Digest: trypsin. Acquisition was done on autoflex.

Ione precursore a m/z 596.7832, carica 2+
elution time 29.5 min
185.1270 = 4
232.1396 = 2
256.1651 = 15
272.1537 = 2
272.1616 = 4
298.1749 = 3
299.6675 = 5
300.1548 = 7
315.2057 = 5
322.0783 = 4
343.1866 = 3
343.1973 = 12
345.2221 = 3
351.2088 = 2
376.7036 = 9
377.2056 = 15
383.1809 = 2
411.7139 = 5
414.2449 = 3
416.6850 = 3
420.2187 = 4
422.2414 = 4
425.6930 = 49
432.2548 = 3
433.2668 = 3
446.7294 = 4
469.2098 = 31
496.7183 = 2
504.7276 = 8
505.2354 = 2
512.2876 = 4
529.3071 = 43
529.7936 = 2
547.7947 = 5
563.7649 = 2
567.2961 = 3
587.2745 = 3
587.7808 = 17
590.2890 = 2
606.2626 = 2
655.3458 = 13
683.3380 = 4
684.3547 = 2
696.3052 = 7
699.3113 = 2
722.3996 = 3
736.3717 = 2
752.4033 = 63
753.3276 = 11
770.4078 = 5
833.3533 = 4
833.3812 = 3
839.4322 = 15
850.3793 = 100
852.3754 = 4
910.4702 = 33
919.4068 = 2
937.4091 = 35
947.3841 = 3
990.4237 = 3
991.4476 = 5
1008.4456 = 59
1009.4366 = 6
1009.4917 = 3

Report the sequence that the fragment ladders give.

The precursor at m/z 596.7832, charge 2+, has a neutral mass of 1191.552 Da.

y series, read from the C-terminus, starting from water plus a proton (19.018):
y2 232.1396: +213.1218 = a gap consistent with G + R, or N + V
y3 345.2221: +113.0825 = L/I
y4 432.2548: +87.0327 = S
y5 529.3071: +97.0523 = P
y6 696.3052: +166.9981 = S(+79.97)
y7 753.3276: +57.0224 = G
y8 850.3793: +97.0517 = P
y9 937.4091: +87.0298 = S
y10 1008.4456: +71.0365 = A
From the last y ion up to MH+: 184.11 = a gap consistent with A + L/I

b series (read from the N-terminus; start 1.007, a proton):
b2 185.1270: +184.1197 = a gap consistent with A + L/I
b3 256.1651: +71.0381 = A
b4 343.1973: +87.0322 = S

These singly charged ions give only part of the sequence: [184.1197 Da]ASPGS[+79.9663]PSL[213.1218 Da]. L = Leu or Ile.

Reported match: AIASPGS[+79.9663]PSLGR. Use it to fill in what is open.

184.1197 = AI (calculated 184.121)
213.1218 = GR (calculated 213.123)
The whole peptide comes to 1191.565 Da, against 1191.552 measured.

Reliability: 99%
Interpreted peaks: 232.1396: y2, 345.2221: y3, 432.2548: y4, 529.3071: y5, 696.3052: y6, 753.3276: y7, 850.3793: y8, 425.6930: y8^2+, 937.4091: y9, 469.2098: y9^2+, 1008.4456: y10, 504.7276: y10^2+, 185.1270: b2, 256.1651: b3, 343.1973: b4, 414.2449: y4-H2O, 299.6675: y6-H3PO4^2+, 655.3458: y7-H3PO4, 752.4033: y8-H3PO4, 833.3533: y8-NH3, 376.7036: y8-H3PO4^2+, 416.6850: y8-H2O^2+, 839.4322: y9-H3PO4, 919.4068: y9-H2O, 420.2187: y9-H3PO4^2+, 910.4702: y10-H3PO4, 422.2414: b5-H2O, 547.7947: parent-H3PO4^2+, 587.7808: parent-H2O^2+, 272.1616: IAS internal, 298.1749: PSL internal, 322.0783: PGS[+79.9663] internal